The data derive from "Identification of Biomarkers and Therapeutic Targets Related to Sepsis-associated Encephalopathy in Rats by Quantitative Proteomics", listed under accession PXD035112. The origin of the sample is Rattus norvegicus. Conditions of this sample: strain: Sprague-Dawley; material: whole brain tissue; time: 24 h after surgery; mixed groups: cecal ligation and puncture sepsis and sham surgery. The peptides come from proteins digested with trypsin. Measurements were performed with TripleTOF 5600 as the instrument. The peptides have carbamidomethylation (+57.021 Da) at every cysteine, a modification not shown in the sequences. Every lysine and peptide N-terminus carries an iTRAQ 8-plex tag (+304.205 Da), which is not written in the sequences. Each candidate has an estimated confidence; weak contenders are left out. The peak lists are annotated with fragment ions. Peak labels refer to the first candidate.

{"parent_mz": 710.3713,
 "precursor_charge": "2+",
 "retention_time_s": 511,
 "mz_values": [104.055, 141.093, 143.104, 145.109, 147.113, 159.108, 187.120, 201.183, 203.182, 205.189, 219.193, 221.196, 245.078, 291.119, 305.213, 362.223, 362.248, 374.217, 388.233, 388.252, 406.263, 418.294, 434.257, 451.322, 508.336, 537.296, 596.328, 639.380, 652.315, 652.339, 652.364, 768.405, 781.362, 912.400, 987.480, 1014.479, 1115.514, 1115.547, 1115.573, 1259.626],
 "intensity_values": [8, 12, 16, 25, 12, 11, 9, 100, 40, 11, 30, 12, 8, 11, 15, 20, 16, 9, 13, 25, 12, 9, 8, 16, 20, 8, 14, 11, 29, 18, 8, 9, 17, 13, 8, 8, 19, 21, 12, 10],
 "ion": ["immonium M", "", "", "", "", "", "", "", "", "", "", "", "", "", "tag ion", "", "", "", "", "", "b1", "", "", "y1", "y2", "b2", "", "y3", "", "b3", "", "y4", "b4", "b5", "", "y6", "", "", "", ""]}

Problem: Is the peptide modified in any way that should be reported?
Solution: No, none.

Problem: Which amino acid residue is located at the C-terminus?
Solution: Lysine (K).

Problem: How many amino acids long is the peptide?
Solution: A total of 7 residues.

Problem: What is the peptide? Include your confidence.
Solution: TMDEMGK
Assignment confidence: 99%

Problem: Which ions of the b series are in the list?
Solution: b1, b2, b3, b4 and b5.